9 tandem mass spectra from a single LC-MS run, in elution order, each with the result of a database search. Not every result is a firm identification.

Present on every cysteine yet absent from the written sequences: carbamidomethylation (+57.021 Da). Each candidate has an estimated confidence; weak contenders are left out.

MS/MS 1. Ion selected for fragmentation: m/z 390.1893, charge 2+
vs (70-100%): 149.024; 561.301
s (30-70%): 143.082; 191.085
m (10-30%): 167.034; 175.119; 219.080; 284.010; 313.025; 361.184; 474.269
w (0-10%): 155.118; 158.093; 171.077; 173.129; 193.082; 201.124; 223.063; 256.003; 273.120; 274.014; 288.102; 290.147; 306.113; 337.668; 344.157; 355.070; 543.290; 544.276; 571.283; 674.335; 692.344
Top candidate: SMSLADR
Assignment confidence: 0.99
Not ruled out: none
Fragment assignments:
175.119: y(1)
290.147: y(2)
361.184: y(3)
474.269: y(4)
561.301: y(5)
692.344: y(6)
219.080: b(2)
306.113: b(3)
158.093: y(1)-NH3
273.120: y(2)-NH3
344.157: y(3)-NH3
543.290: y(5)-H2O
544.276: y(5)-NH3
674.335: y(6)-H2O
337.668: y(6)-H2O^2
288.102: b(3)-H2O
191.085: a(2)
173.129: int. SL-CO
201.124: int. SL

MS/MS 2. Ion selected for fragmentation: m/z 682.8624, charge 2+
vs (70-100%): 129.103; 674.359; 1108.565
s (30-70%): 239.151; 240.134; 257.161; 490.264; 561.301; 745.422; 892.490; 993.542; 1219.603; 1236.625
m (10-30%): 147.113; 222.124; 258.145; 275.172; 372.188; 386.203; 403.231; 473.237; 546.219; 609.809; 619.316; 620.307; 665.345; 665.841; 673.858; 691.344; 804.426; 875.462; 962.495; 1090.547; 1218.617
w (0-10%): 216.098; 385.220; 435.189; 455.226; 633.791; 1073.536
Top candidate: KQDTFALASQQK
Assignment confidence: 0.99
Not ruled out: none
Fragment assignments:
147.113: y(1)
275.172: y(2)
403.231: y(3)
490.264: y(4)
561.301: y(5)
745.422: y(7)
892.490: y(8)
993.542: y(9)
1108.565: y(10)
1236.625: y(11)
257.161: b(2)
372.188: b(3)
473.237: b(4)
620.307: b(5)
691.344: b(6)
804.426: b(7)
875.462: b(8)
962.495: b(9)
1090.547: b(10)
1218.617: b(11)
609.809: b(11)^2
129.103: y(1)-H2O
258.145: y(2)-NH3
385.220: y(3)-H2O
386.203: y(3)-NH3
1219.603: y(11)-NH3
239.151: b(2)-H2O
240.134: b(2)-NH3
455.226: b(4)-H2O
1073.536: b(10)-NH3
673.858: parent-H2O^2
216.098: int. SQ
435.189: int. DTFA

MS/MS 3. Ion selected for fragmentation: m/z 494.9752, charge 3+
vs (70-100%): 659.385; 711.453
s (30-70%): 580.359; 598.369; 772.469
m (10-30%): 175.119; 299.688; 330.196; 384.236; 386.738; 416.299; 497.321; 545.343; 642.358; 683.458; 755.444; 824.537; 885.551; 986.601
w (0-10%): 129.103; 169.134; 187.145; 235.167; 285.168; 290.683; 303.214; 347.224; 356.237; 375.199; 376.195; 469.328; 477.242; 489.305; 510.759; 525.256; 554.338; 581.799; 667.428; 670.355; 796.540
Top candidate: RQVITLLNELKR
Assignment confidence: 0.99
Not ruled out: none
Fragment assignments:
175.119: y(1)
303.214: y(2)
416.299: y(3)
545.343: y(4)
659.385: y(5)
330.196: y(5)^2
772.469: y(6)
386.738: y(6)^2
885.551: y(7)
986.601: y(8)
285.168: b(2)
384.236: b(3)
497.321: b(4)
598.369: b(5)
299.688: b(5)^2
711.453: b(6)
824.537: b(7)
642.358: y(5)-NH3
755.444: y(6)-NH3
580.359: b(5)-H2O
290.683: b(5)-H2O^2
347.224: b(6)-H2O^2
356.237: a(3)
469.328: a(4)
683.458: a(6)
796.540: a(7)
489.305: parent-NH3^3

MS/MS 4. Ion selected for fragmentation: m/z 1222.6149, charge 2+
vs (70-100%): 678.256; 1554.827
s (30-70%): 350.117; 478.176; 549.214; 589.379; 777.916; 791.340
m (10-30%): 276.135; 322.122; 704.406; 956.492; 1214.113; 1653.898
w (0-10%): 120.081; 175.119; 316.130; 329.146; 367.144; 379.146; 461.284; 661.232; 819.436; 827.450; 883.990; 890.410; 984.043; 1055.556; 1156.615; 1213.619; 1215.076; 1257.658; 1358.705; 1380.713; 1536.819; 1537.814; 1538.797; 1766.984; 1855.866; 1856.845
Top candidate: [Acetyl]-CFQAEIVPVTTTVHDDKGTKR
Assignment confidence: 0.99
Not ruled out: none
Fragment assignments:
175.119: y(1)
461.284: y(4)
589.379: y(5)
704.406: y(6)
819.436: y(7)
956.492: y(8)
1055.556: y(9)
1156.615: y(10)
1257.658: y(11)
1358.705: y(12)
1554.827: y(14)
777.916: y(14)^2
1653.898: y(15)
827.450: y(15)^2
1766.984: y(16)
883.990: y(16)^2
350.117: b(2)
478.176: b(3)
549.214: b(4)
678.256: b(5)
791.340: b(6)
890.410: b(7)
1855.866: b(16)
1536.819: y(14)-H2O
661.232: b(5)-NH3
322.122: a(2)
1213.619: parent-H2O^2
1214.113: parent-NH3^2
276.135: int. FQ
329.146: int. QAE
120.081: Imm-F
1537.814: y(14)-H2O isotope

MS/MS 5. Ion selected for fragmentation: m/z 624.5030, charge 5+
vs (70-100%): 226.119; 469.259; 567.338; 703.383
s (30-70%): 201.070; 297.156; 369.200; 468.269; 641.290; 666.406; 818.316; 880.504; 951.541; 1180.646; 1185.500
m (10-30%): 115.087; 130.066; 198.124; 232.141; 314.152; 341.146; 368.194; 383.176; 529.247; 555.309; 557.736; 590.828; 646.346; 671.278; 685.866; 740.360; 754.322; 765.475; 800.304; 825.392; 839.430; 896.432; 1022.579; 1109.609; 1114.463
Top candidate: PADSGWM[Oxidation]PQAAPCLSGAPQASAADVVVVHGR
Assignment confidence: 0.90
Not ruled out: none
Fragment assignments:
232.141: y(2)
369.200: y(3)
468.269: y(4)
567.338: y(5)
666.406: y(6)
765.475: y(7)
880.504: y(8)
951.541: y(9)
1022.579: y(10)
1109.609: y(11)
555.309: y(11)^2
1180.646: y(12)
590.828: y(12)^2
703.383: y(14)^2
469.259: y(14)^3
646.346: y(13)-NH3^2
198.124: int. PQ-CO
226.119: int. PQ
297.156: int. PQA
368.194: int. PQAA

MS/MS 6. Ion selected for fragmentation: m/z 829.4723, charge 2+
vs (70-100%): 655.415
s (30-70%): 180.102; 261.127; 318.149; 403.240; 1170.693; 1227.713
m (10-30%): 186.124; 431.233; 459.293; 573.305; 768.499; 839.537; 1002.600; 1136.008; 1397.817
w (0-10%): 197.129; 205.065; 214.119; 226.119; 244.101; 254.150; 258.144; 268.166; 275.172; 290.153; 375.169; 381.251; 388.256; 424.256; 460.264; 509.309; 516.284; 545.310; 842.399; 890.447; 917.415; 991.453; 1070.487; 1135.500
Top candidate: IM[Oxidation]GIGPAYAIPVALQK
Assignment confidence: 0.99
Not ruled out: none
Fragment assignments:
275.172: y(2)
388.256: y(3)
459.293: y(4)
655.415: y(6)
768.499: y(7)
839.537: y(8)
1002.600: y(9)
1170.693: y(11)
1227.713: y(12)
1397.817: y(14)
261.127: b(2)
318.149: b(3)
431.233: b(4)
890.447: b(9)
258.144: y(2)-NH3
197.129: b(2)-CH4SO
254.150: b(3)-CH4SO
424.256: b(5)-CH4SO
290.153: a(3)
403.240: a(4)
205.065: int. M[Oxidation]G
226.119: int. GPA
268.166: int. IGP
375.169: int. M[Oxidation]GIG
381.251: int. AIPV
509.309: int. PVALQ
516.284: int. PAYAI

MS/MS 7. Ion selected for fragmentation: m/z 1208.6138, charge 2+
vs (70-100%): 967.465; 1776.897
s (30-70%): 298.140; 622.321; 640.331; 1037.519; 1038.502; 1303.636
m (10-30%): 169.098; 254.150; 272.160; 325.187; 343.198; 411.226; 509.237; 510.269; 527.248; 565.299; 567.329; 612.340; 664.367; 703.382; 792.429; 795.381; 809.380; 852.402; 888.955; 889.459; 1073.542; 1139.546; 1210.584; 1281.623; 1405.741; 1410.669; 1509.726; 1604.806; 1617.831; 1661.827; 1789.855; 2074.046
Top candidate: IGTAPAEPGLVEAATAPSSWHTVGP
Assignment confidence: 0.90
Not ruled out: none
Fragment assignments:
510.269: y(5)
967.465: y(9)
1038.502: y(10)
1139.546: y(11)
1210.584: y(12)
1281.623: y(13)
1410.669: y(14)
1509.726: y(15)
1776.897: y(18)
888.955: y(18)^2
2074.046: y(21)
1037.519: y(21)^2
272.160: b(3)
343.198: b(4)
640.331: b(7)
852.402: y(8)-H2O
1604.806: y(16)-H2O
1661.827: y(17)-H2O
254.150: b(3)-H2O
325.187: b(4)-H2O
622.321: b(7)-H2O
612.340: a(7)
169.098: int. AP
298.140: int. PAE
565.299: int. PAEPGL
889.459: y(18)^2 isotope

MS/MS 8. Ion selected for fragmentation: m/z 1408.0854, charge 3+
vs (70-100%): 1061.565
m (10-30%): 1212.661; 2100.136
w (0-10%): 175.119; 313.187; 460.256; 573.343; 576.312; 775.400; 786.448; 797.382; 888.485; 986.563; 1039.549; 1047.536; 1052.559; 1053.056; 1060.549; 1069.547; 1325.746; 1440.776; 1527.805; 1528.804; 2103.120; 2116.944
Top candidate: QLGDICVGNVLQPGAGAIMARIAQFLSDIPETVPLSTVNR with an M+1 precursor
Assignment confidence: 0.60
Not ruled out: none
Fragment assignments:
175.119: y(1)
576.312: y(5)
786.448: y(7)
986.563: y(9)
1212.661: y(11)
1325.746: y(12)
1440.776: y(13)
1527.805: y(14)
2100.136: y(19)
313.187: int. IAQ
460.256: int. IAQF
1528.804: y(14) isotope

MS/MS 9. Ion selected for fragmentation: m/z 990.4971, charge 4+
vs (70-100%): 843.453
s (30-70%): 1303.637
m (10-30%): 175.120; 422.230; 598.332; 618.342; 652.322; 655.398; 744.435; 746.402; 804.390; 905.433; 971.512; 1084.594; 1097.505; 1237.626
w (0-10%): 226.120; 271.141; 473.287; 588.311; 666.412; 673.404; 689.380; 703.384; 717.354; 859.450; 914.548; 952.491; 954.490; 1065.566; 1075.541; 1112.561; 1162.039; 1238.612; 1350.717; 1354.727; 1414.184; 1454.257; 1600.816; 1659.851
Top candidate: DRGNPGNITSRLMEKEKARDCLIPMGITSENVAER with an M+1 precursor
Assignment confidence: 0.40
Not ruled out: DRGN[Deamidated]PGNITSRLMEKEKARDCLIPMGITSENVAER, probability 0.10; DRGNPGN[Deamidated]ITSRLMEKEKARDCLIPMGITSENVAER, probability 0.05
Fragment assignments (best match):
175.120: y(1)
588.311: y(5)
717.354: y(6)
804.390: y(7)
905.433: y(8)
1075.541: y(10)
1303.637: y(12)
652.322: y(12)^2

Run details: The biological source of the sample is Homo sapiens. Precursor fragmentation: HCD.